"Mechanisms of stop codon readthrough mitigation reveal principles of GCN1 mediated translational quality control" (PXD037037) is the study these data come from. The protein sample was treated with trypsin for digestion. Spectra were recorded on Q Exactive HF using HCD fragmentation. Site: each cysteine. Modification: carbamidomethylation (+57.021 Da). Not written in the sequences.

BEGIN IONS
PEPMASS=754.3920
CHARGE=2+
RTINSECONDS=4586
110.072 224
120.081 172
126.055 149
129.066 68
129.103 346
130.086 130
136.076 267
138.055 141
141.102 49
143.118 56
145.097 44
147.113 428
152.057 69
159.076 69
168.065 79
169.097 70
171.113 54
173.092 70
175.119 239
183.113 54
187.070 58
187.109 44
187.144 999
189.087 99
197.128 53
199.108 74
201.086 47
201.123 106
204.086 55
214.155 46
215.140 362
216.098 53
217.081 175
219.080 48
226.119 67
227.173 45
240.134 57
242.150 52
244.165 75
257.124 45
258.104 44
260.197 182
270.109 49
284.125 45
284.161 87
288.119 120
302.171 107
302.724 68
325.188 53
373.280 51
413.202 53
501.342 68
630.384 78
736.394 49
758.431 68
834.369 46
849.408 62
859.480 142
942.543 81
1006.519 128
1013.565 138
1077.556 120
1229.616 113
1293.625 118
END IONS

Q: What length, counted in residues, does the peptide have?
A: It has 13 residues.

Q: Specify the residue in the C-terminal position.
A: Lysine, i.e. K.

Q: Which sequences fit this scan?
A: TLSEAM[Oxidation]TQEQILK
Chance of being right: 0.99

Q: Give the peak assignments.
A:
| m/z | ion |
|---|---|
| 187.144 | a2 |
| 147.113 | y1 |
| 215.140 | b2 |
| 129.103 | y1-H2O |
| 260.197 | y2 |
| 217.081 | internal SE |
| 859.480 | y7 |
| 1013.565 | y9-CH4SO |
| 130.086 | y1-NH3 |
| 1006.519 | y8 |
| 288.119 | internal SEA |
| 1077.556 | y9 |
| 1293.625 | y11 |
| 302.171 | b3 |
| 201.123 | internal LS |
| 189.087 | internal SE-CO |
| 284.161 | b3-H2O |
| 630.384 | y5 |
| 173.092 | internal EA-CO |
| 758.431 | y6 |
| 501.342 | y4 |
| 183.113 | internal LS-H2O |
| 413.202 | b4-H2O |
| 197.128 | b2-H2O |
| 242.150 | internal QI |
| 373.280 | y3 |
| 270.109 | internal SEA-H2O |
| 219.080 | internal AM[Oxidation] |
| 201.086 | internal EA |
| 214.155 | internal QI-CO |
| 227.173 | internal IL |

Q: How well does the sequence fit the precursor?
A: The calculated value is m/z 754.3873, and the resulting error is +6.3 ppm.

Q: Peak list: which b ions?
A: b2 and b3.